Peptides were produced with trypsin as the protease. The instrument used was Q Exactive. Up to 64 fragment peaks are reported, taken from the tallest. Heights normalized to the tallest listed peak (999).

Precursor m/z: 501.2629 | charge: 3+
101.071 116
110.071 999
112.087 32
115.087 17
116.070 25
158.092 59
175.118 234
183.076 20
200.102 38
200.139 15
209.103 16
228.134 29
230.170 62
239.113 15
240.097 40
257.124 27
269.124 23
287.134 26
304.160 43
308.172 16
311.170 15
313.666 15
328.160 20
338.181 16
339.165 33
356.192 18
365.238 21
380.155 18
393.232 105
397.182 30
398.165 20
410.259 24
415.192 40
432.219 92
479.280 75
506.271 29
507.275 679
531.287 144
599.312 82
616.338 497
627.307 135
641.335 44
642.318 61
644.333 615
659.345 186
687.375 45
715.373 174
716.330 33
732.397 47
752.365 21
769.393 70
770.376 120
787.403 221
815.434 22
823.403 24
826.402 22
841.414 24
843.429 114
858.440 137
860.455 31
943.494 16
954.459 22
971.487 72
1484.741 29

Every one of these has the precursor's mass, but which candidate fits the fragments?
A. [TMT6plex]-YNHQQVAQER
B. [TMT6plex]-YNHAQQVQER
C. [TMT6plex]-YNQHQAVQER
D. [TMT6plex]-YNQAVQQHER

B. Matched b and y ions per candidate: 7 for A, 13 for B, 7 for C and 4 for D.

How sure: confident, 99%
Identified fragments: imm(Q) at 101.071 | imm(H) at 110.071 | imm(R-NH3) at 112.087 | y1-NH3 at 158.092 | y1 at 175.118 | internal AQ at 200.102 | internal QV-CO at 200.139 | internal HA at 209.103 | internal QV at 228.134 | tag ion at 230.170 | internal QQ at 257.124 | y2-NH3 at 287.134 | y2 at 304.160 | b3-H2O++ at 313.666 | internal AQQ at 328.160 | internal QQV at 356.192 | a1 at 365.238 | b1 at 393.232 | y3-NH3 at 415.192 | y3 at 432.219 | a2 at 479.280 | b2 at 507.275 | y4 at 531.287 | a3 at 616.338 | b3-NH3 at 627.307 | y5-H2O at 641.335 | y5-NH3 at 642.318 | b3 at 644.333 | y5 at 659.345 | a4 at 687.375 | b4 at 715.373 | y6-H2O at 769.393 | y6-NH3 at 770.376 | y6 at 787.403 | a5 at 815.434 | b5-NH3 at 826.402 | y7-NH3 at 841.414 | b5 at 843.429 | y7 at 858.440 | a6 at 943.494 | b6-NH3 at 954.459 | b6 at 971.487